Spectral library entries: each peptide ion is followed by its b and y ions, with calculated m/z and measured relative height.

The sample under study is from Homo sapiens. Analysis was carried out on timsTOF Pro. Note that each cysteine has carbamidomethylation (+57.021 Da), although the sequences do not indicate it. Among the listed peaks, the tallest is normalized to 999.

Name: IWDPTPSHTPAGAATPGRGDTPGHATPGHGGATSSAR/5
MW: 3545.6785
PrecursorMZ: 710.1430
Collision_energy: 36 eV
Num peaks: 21
300.171 232 b2
415.198 583 b3
420.220 600 y4
499.244 743 y11++
518.248 606 b9++
521.268 999 y5
649.326 547 y7
666.323 54 b13++
701.841 553 b14++
706.348 886 y8
730.853 619 y16++
781.377 535 y17++
843.407 59 y9
867.401 791 y19++
900.428 250 y10
997.481 380 y11
1098.529 399 y12
1121.038 315 b23++
1169.566 262 y13
1256.605 149 y28++
1307.129 434 y29++

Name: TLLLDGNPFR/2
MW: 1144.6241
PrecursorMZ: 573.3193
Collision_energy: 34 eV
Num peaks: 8
215.139 445 b2
419.240 686 y3
556.334 217 b5
590.305 626 y5
705.331 999 y6
818.416 277 y7
931.500 379 y8
1044.584 283 y9

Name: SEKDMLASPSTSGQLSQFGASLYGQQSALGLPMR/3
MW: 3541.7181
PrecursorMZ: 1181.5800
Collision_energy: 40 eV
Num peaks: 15
403.212 999 y3
775.365 383 b7
844.471 597 y8
862.398 487 b8
874.412 668 b17++
947.946 811 b18++
1006.007 675 y19++
1046.482 493 b10
1112.034 539 b22++
1157.609 402 y11
1320.673 435 y12
1341.171 513 y26++
1384.687 506 y27++
1485.711 474 b29++
1514.222 234 b30++

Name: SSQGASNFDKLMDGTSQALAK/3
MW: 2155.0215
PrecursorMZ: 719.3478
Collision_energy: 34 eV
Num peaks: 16
402.271 481 y4
617.362 436 y6
689.356 763 y13++
718.409 409 y7
775.431 863 y8
819.911 82 y15++
863.427 999 y16++
890.458 545 y9
898.946 590 y17++
927.457 818 y18++
991.486 690 y19++
1005.465 754 b20++
1021.498 463 y10
1022.454 173 b10
1135.538 572 b11
1539.674 82 b15

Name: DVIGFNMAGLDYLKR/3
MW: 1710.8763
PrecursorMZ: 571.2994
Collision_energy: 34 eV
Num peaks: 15
328.187 645 b3
416.298 291 y3
432.751 999 y7++
468.269 700 y8++
533.789 819 y9++
579.361 687 y4
590.811 541 y10++
692.856 673 y12++
694.388 555 y5
807.472 673 y6
864.494 694 y7
905.419 62 b9
935.531 631 y8
1066.571 375 y9
1180.614 576 y10

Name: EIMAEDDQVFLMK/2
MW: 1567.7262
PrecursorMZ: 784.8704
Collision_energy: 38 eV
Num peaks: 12
374.174 551 b3
391.237 463 y3
445.212 632 b4
538.306 999 y4
637.374 455 y5
765.433 353 y6
932.367 323 b8
995.487 463 y8
1124.529 962 y9
1178.503 470 b10
1195.566 389 y10
1326.607 485 y11

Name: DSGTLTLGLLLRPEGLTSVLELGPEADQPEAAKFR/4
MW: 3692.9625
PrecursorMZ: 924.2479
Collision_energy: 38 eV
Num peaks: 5
361.135 898 b4
575.267 685 b6
688.351 999 b7
708.349 965 y13++
946.510 640 y8

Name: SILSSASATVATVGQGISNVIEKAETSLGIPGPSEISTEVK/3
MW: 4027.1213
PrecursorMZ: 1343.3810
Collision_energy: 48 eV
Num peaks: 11
401.239 521 b4
559.309 250 b6
717.378 657 b8
917.494 514 b10
988.531 435 b11
1143.589 342 y11
1243.155 999 y24++
1256.673 592 y12
1258.166 450 b26++
1313.695 571 y13
1656.383 371 y33++

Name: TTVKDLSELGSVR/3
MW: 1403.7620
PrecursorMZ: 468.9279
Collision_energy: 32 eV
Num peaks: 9
361.219 221 y3
418.241 999 y4
430.266 221 b4
531.325 402 y5
545.293 199 b5
658.377 118 b6
660.367 267 y6
747.400 303 y7
975.511 371 y9